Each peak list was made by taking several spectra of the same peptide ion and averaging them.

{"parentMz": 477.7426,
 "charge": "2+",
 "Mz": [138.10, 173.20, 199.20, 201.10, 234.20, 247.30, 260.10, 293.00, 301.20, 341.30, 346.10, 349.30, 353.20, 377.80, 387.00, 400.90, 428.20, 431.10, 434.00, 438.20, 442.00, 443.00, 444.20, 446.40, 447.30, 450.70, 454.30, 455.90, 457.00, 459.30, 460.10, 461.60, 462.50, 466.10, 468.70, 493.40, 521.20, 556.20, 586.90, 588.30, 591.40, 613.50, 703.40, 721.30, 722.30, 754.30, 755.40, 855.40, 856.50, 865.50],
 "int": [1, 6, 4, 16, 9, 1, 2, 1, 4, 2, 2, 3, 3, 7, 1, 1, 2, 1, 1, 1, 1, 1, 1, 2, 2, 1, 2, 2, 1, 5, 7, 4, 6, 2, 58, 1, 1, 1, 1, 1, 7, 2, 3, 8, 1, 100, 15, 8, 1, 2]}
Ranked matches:
1. VTYELDSK - 99%
PTMs: none
Chemical formula: C42H67N9O16
Explained intensity: 77%
Protein: DNA-directed RNA polymerase II subunit RPB11 (rpb11, P87123)
Location: 18-25
Order not shown by the fragments: E4-L5, S7-K8
Assigned peaks: {"234.20": "y2", "349.30": "y3", "591.40": "y5", "754.30": "y6", "377.80": "y6 2+", "855.40": "y7", "201.10": "b2", "721.30": "b6", "346.10": "b3-H2O", "703.40": "b6-H2O", "173.20": "a2", "468.70": "precursor-H2O 2+", "722.30": "b6 isotope", "755.40": "y6 isotope", "856.50": "y7 isotope"}

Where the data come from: The sample under study is from Schizosaccharomyces pombe. Fragment ions were generated by CID. Fragment masses are of low resolution, good to about 0.5 m/z.